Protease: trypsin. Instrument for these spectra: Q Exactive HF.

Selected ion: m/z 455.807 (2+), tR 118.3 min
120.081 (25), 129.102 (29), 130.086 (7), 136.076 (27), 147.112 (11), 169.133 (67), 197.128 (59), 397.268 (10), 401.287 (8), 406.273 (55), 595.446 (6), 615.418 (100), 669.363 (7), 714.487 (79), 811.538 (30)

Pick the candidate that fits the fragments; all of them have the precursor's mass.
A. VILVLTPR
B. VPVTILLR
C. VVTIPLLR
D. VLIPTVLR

B, peptide VPVTILLR. Matched b and y fragment ions: 2 for A, 6 for B, 3 for C and 2 for D.

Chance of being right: 0.99
What each peak is:
169.13,a2
197.13,b2
397.27,y7-H2O(2+)
401.29,y3
406.27,y7(2+)
615.42,y5
714.49,y6
811.54,y7